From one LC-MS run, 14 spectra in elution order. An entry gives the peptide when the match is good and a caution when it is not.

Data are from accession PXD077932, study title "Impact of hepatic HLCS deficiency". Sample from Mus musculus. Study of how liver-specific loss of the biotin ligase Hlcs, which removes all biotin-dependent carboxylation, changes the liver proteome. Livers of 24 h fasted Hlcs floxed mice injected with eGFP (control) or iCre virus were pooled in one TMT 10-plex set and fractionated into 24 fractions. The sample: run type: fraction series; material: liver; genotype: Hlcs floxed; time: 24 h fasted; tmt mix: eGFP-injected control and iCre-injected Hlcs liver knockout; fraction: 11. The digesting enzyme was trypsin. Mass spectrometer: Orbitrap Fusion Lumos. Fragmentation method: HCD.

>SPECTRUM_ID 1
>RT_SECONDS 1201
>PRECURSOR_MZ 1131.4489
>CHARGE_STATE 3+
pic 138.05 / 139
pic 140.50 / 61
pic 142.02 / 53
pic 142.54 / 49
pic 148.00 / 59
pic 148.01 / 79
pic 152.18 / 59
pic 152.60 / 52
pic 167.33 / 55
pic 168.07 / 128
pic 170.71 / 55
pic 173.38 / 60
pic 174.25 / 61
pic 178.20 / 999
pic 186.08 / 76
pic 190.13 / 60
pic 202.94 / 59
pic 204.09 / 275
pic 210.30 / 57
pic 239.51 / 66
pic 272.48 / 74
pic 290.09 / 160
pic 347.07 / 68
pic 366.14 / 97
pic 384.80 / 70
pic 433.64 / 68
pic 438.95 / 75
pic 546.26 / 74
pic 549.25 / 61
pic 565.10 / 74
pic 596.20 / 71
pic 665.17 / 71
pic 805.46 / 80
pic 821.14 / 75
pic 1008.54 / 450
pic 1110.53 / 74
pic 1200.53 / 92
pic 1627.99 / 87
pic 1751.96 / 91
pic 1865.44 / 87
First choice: no peptide assigned
Neutral mass: 3391.325 Da

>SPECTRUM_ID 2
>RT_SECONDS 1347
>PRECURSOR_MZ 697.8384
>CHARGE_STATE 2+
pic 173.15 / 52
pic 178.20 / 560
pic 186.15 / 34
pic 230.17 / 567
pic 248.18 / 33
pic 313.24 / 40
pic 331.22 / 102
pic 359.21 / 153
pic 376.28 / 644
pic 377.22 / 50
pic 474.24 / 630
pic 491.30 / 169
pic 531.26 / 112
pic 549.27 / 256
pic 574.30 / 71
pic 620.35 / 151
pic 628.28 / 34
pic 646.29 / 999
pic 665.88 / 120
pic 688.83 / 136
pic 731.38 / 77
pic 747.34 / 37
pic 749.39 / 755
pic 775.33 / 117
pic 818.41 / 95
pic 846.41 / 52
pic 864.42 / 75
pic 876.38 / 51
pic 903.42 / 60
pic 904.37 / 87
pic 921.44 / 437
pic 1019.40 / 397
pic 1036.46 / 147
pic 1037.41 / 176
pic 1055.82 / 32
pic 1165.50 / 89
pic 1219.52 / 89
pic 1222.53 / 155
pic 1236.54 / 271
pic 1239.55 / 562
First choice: [+229.1629]-EDDEEGDK[+229.1629] [15%]; alternatively [+229.1629]-EDDEGEDK[+229.1629] [10%]
Neutral mass: 1393.662 Da
Peak assignments (top candidate): whole tag (230.17) | a1 (331.22) | b1 (359.21) | y1 (376.28) | b2 (474.24) | y2 (491.30) | parent-H2O^2+ (688.83) | a6 (876.38) | y6-H2O (903.42) | b6 (904.37) | y6 (921.44) | b7 (1019.40) | y7 (1036.46)

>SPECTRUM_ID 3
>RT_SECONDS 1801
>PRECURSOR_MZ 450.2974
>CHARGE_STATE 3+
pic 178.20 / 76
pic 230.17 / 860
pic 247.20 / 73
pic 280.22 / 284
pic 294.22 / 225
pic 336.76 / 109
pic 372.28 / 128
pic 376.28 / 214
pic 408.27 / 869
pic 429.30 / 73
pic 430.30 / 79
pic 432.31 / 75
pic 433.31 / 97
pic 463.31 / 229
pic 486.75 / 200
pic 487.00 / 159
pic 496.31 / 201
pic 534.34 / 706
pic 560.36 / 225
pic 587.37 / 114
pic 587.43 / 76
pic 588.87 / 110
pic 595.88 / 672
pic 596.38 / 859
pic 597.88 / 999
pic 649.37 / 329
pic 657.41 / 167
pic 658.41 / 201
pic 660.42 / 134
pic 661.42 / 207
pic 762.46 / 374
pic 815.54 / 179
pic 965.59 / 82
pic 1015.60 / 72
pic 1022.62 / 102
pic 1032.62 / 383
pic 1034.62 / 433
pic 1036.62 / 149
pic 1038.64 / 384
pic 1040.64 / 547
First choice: none found
Neutral mass: 1347.870 Da

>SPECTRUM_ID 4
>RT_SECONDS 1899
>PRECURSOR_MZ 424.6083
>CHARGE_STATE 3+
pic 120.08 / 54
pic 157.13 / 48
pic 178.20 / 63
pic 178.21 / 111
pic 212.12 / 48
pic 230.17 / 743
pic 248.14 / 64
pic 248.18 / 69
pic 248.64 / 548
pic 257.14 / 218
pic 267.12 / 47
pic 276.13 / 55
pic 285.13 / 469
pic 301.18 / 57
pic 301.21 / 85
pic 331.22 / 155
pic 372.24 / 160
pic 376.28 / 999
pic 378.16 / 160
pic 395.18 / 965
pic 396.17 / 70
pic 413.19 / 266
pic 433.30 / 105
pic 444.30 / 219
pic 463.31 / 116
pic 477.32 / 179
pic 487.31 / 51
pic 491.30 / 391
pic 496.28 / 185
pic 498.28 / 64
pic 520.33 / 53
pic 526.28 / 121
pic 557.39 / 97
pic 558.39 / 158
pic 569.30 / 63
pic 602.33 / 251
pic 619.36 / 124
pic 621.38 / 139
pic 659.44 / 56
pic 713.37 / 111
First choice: [+229.1629]-TLITHTK[+229.1629] [65%]
Neutral mass: 1270.803 Da
Peak assignments: whole tag (230.17) | b1 (331.22) | y1 (376.28) | b2 (444.30) | y2 (477.32) | b3 (557.39)

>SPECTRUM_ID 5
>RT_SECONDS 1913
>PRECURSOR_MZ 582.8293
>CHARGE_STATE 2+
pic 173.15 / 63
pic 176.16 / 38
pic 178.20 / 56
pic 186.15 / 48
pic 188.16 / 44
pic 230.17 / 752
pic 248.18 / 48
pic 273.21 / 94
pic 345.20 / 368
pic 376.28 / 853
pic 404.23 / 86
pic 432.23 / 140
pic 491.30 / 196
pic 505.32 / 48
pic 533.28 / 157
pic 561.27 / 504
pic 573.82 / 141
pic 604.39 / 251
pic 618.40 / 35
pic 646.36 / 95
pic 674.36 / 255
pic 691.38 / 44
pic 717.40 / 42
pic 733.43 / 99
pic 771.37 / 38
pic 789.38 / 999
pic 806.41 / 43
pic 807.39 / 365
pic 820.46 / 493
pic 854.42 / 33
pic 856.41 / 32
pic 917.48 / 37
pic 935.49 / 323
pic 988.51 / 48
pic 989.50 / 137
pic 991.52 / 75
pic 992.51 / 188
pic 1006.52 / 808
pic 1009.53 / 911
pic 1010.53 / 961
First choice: unknown
Neutral mass: 1163.644 Da

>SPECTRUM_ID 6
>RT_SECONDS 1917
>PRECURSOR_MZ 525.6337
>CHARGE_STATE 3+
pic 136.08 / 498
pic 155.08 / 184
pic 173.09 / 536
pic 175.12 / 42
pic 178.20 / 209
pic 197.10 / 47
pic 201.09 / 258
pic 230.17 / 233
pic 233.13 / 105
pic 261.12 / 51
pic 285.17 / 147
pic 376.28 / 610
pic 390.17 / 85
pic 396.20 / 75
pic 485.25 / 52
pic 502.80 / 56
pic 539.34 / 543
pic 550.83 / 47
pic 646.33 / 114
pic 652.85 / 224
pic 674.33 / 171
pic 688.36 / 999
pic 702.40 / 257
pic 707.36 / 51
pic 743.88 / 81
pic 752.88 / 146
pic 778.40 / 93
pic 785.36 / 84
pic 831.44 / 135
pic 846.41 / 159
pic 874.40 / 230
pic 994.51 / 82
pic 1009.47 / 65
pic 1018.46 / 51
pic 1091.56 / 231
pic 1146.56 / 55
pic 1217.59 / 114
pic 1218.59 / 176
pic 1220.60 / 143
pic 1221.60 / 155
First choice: unassigned
Neutral mass: 1573.879 Da

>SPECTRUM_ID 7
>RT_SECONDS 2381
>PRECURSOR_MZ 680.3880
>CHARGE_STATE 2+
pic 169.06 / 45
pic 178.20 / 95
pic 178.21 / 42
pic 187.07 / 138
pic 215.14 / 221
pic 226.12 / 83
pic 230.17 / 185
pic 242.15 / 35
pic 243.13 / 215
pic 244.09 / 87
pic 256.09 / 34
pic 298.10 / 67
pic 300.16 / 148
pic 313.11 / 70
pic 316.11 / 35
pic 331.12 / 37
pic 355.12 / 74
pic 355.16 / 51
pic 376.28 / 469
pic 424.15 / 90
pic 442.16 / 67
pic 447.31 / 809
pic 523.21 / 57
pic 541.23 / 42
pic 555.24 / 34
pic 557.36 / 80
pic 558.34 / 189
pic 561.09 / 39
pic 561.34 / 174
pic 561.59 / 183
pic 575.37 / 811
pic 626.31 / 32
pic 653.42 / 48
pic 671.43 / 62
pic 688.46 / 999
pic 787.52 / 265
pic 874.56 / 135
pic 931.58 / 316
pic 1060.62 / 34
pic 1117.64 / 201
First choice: unidentified
Neutral mass: 1358.761 Da

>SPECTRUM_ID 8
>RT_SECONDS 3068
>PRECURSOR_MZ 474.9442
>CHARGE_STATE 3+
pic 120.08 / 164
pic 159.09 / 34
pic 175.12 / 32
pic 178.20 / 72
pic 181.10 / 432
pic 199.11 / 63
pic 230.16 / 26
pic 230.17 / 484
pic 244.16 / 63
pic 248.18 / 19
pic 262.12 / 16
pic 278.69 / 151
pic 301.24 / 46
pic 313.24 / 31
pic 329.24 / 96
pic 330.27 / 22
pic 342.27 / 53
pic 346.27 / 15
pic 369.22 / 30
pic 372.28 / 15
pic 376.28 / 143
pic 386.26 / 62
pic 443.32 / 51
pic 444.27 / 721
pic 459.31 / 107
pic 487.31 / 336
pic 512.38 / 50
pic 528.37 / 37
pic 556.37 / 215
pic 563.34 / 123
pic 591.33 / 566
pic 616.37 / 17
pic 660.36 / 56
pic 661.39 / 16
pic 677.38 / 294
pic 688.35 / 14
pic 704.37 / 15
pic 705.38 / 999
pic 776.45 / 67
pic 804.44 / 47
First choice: unidentified
Neutral mass: 1421.811 Da

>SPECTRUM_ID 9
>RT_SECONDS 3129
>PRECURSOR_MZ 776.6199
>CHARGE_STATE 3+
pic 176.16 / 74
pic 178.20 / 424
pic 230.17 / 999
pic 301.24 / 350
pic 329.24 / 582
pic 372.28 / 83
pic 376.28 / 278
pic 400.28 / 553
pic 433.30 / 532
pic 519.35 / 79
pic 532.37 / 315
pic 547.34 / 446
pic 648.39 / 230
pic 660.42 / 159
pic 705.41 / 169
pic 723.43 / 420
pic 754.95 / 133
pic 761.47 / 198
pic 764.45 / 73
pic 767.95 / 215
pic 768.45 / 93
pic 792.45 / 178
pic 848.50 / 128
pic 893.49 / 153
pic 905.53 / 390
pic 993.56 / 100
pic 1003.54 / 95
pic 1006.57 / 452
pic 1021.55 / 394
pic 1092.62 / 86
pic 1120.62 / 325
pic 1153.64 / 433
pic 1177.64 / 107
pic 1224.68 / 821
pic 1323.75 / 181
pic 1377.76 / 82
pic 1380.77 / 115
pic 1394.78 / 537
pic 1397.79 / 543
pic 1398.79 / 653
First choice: no confident match
Neutral mass: 2326.838 Da
Part of the spectrum fits: [+229.1629]-VAFTGSTQVGK[+229.1629], 2+, precursor 776.96. Ions: y1 (376.28) | b2 (400.28) | y2 (433.30) | y3 (532.37) | b3 (547.34) | b4 (648.39) | y4 (660.42) | b5 (705.41) | y5 (761.47) | b6 (792.45) | y6 (848.50) | b7 (893.49) | y7 (905.53) | y8 (1006.57) | b8 (1021.55) | b9 (1120.62) | y9 (1153.64) | b10 (1177.64) | y10 (1224.68)

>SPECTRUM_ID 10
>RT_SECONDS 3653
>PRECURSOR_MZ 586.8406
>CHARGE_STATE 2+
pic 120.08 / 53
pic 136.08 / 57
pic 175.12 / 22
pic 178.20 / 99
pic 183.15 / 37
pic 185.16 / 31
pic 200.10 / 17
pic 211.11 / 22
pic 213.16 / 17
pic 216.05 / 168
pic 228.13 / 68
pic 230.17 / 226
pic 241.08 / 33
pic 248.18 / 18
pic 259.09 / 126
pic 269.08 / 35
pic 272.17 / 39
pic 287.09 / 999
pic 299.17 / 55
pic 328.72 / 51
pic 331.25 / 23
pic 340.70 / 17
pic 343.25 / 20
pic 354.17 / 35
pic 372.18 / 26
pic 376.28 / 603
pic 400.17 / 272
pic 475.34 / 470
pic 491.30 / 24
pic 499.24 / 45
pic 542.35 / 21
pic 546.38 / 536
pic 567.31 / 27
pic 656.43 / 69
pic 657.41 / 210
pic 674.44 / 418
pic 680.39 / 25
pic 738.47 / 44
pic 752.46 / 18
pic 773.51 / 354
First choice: none found
Neutral mass: 1171.667 Da

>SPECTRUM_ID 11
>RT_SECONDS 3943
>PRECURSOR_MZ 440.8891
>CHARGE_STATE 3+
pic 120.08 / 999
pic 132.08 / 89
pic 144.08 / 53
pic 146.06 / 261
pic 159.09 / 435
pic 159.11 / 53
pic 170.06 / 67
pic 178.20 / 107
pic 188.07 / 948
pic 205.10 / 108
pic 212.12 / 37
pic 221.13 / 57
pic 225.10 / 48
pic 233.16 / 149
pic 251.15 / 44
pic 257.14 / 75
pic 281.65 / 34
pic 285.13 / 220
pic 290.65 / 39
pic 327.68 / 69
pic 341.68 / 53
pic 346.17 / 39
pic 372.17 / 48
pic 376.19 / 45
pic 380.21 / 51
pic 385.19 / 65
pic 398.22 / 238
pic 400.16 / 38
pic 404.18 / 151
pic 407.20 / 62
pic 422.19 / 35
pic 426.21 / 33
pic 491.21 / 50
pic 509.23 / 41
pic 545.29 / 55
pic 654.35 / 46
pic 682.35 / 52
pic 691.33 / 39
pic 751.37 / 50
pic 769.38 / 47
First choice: unidentified
Neutral mass: 1319.645 Da

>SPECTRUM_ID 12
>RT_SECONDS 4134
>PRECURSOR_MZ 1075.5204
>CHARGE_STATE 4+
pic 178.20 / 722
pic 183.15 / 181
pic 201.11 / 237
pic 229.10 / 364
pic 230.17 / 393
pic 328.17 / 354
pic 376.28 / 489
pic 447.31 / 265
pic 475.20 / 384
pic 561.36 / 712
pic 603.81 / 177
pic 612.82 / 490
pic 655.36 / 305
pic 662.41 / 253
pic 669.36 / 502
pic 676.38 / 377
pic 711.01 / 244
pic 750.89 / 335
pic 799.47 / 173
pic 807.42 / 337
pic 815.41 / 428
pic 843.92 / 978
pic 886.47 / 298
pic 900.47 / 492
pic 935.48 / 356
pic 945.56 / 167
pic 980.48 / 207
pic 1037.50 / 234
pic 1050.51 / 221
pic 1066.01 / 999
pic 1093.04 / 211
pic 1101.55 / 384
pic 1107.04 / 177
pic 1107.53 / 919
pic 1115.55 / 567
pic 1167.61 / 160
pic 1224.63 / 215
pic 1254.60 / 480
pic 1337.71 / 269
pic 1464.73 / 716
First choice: [+229.1629]-AFITHSGSHGIYEGIC[+57.0215]NGVPM[+15.9949]VMMPLFGDQMDNAK[+229.1629] [35%]; alternatively [+229.1629]-AFITHSGSHGIYEGIC[+57.0215]NGVPMVM[+15.9949]MPLFGDQMDNAK[+229.1629] [30%]; alternatively [+229.1629]-AFITHSGSHGIYEGIC[+57.0215]NGVPMVMM[+15.9949]PLFGDQMDNAK[+229.1629] [30%]
Neutral mass: 4298.052 Da
Peak assignments (top candidate): MP-CO internal (201.11) | MP internal (229.10) | whole tag (230.17) | y1 (376.28) | y2 (447.31) | PM[+15.9949]VM internal (475.20) | b3 (561.36) | b10-H2O^2+ (603.81) | b10^2+ (612.82) | b4 (662.41) | b11^2+ (669.36) | y4 (676.38) | b18^3+ (711.01) | b12^2+ (750.89) | b5 (799.47) | y5 (807.42) | b13^2+ (815.41) | b14^2+ (843.92) | b15^2+ (900.47) | y6 (935.48) | b16^2+ (980.48) | b17^2+ (1037.50) | y7 (1050.51) | b18^2+ (1066.01) | b19-NH3^2+ (1107.04) | y8 (1107.53) | b19^2+ (1115.55) | b9 (1167.61) | b10 (1224.63) | y9 (1254.60) | b11 (1337.71) | y11 (1464.73)

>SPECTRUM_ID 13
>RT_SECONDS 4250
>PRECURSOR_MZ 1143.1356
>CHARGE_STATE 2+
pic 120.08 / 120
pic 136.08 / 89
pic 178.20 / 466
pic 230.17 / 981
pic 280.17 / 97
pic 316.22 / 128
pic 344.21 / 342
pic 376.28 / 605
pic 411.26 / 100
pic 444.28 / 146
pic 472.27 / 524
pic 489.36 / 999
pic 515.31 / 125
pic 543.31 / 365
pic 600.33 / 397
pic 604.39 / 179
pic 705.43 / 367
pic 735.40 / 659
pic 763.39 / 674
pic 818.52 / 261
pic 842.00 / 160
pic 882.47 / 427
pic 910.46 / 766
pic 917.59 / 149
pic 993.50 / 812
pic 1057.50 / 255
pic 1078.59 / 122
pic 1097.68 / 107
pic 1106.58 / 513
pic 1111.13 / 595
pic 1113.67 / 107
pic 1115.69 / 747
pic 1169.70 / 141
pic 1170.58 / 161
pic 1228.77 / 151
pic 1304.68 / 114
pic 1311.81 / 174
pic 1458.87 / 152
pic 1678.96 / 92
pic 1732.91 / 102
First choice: [+229.1629]-NQAGYFM[+15.9949]LPTVITDIK[+229.1629] [99%]
PTMs: a TMT 6/10/11-plex tag on the N-terminus, oxidation on M7 and a TMT 6/10/11-plex tag on K16; Intensity explained: 92%; Protein: 2-aminomuconic semialdehyde dehydrogenase (Aldh8a1, Q8BH00); Protein's organism: Mus musculus; Neutral mass: 2284.257 Da; Residues whose order the peaks leave open: P9-T10
Peak assignments: imm. F (120.08) | imm. Y (136.08) | whole tag (230.17) | a1 (316.22) | b1 (344.21) | y1 (376.28) | LPTV internal (411.26) | a2 (444.28) | b2 (472.27) | y2 (489.36) | a3 (515.31) | b3 (543.31) | b4 (600.33) | y3 (604.39) | y4 (705.43) | a5 (735.40) | b5 (763.39) | y5 (818.52) | a6 (882.47) | b6 (910.46) | y6 (917.59) | b7-CH4SO (993.50) | b7 (1057.50) | y8-H2O (1097.68) | b8-CH4SO (1106.58) | parent-CH4SO^2+ (1111.13) | y8 (1115.69) | b8 (1170.58) | y9 (1228.77) | b10-CH4SO (1304.68) | y10-CH4SO (1311.81) | y11-CH4SO (1458.87) | y13-CH4SO (1678.96) | b14-CH4SO (1732.91)

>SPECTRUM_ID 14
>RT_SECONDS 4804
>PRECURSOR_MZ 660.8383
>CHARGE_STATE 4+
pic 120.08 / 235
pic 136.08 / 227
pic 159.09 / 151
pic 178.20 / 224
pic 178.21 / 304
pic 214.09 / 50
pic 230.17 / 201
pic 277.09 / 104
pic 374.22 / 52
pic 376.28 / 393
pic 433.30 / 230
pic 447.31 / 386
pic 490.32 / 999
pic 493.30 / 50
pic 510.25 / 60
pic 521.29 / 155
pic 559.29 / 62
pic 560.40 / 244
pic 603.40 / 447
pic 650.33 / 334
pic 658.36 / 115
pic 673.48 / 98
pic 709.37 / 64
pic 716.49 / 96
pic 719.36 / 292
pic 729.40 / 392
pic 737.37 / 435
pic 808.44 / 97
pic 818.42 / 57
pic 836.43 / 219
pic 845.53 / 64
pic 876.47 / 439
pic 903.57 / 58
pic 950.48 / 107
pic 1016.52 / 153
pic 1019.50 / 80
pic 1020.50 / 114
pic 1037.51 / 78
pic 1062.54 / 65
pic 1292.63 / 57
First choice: [+229.1629]-GSFESVNSYVDSFM[+15.9949]ELLGGK[+229.1629] [99%]
PTMs: a TMT 6/10/11-plex tag on the N-terminus, oxidation on M14 and a TMT 6/10/11-plex tag on K20; Intensity explained: 63%; Protein: Group XIIB secretory phospholipase A2-like protein (Pla2g12b, Q99P27); Protein's organism: Mus musculus; Neutral mass: 2639.324 Da; Residues whose order the peaks leave open: G1-S2, Y9-M14
Peak assignments: imm. F (120.08) | imm. Y (136.08) | whole tag (230.17) | M[+15.9949]E internal (277.09) | b2 (374.22) | y1 (376.28) | y2 (433.30) | y3 (490.32) | a3 (493.30) | b3 (521.29) | y4 (603.40) | b4 (650.33) | a5 (709.37) | y5 (716.49) | b5-H2O (719.36) | b5 (737.37) | a6 (808.44) | b6-H2O (818.42) | b6 (836.43) | y6 (845.53) | b7 (950.48) | b8-H2O (1019.50) | b8 (1037.51)